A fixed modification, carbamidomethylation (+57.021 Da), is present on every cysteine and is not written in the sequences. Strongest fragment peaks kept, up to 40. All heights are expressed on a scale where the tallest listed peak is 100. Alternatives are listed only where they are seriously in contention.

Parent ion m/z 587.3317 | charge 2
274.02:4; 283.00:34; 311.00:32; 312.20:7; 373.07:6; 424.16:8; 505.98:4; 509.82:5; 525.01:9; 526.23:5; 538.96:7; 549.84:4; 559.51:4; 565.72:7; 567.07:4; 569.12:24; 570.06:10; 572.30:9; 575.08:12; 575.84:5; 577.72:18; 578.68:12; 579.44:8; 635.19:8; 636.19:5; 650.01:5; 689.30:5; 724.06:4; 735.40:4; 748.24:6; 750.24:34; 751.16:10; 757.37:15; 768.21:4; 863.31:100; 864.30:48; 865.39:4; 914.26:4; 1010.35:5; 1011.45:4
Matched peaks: y3 373.07, y5 635.19, y6 750.24, y7 863.31, b2 311.00, b3 424.16, b4 538.96, b7 914.26, a2 283.00, y6 M+1 751.16, y7 M+1 864.30
ID: YFIDYVILK (confidence 0.99)
Modifications: none; Calculated mass: 1172.6481 Da; Precursor error: +0.6 ppm; Share of listed intensity explained: 58%; Backbone bonds with an ion: 5 of 8; Protein: Heterokaryon incompatibility domain-containing protein (KP509_17G057800, A0A8T2SX82); Location: 398-406; Taxon: Ceratopteris richardii; Precursor neutral mass: 1172.649 Da

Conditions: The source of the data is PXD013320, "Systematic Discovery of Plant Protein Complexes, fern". Derived from Ceratopteris richardii. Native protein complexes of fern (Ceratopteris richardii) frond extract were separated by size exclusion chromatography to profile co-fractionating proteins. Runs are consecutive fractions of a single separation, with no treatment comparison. The sample: run type: fraction series; material: frond extract; extract: native extract, size exclusion chromatography. For digestion, trypsin was used. Tandem mass spectra were obtained on Orbitrap Fusion. Expect fragment mass errors of up to 0.5 m/z.